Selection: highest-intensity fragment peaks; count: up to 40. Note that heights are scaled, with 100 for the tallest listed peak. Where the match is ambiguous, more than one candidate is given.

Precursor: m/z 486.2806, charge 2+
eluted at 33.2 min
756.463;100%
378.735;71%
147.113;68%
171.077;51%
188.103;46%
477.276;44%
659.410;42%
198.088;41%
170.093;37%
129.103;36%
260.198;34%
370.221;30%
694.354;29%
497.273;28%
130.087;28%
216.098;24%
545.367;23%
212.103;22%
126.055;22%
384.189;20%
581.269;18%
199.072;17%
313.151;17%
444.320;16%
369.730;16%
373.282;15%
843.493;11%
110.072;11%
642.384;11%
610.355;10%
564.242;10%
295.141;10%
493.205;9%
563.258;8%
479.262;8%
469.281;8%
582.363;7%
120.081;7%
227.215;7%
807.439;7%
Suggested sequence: QSPNTALLK
Assignment confidence: almost certain, 99%
Formula: C42H74N12O14; Theoretical neutral mass: 970.5447 Da; Cleavages seen: 8 of 8; Protein's organism: Danio rerio
Peak annotations: y1-H2O 129.103; y1-NH3 130.087; y1 147.113; a2 188.103; b2-H2O 198.088; b2-NH3 199.072; int(PN) 212.103; b2 216.098; y2 260.198; b3-H2O 295.141; b3 313.151; y7-H2O 2+ 369.730; y7-NH3 2+ 370.221; y3 373.282; y7 2+ 378.735; int(PNTA) 384.189; y4 444.320; precursor-H2O 2+ 477.276; int(PNTAL) 497.273; y5 545.367; b6-H2O 581.269; int(PNTALL) 610.355; y6-NH3 642.384; y6 659.410; b7-H2O 694.354; y7 756.463; b8-H2O 807.439; y8 843.493

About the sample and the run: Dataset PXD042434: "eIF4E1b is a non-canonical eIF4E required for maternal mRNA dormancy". The analysed material came from Danio rerio. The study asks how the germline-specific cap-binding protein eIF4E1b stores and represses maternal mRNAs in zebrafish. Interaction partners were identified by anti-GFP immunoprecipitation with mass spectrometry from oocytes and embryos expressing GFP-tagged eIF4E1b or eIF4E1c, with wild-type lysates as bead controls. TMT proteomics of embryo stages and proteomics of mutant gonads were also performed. The sample was digested using trypsin. MS/MS fragmentation: HCD.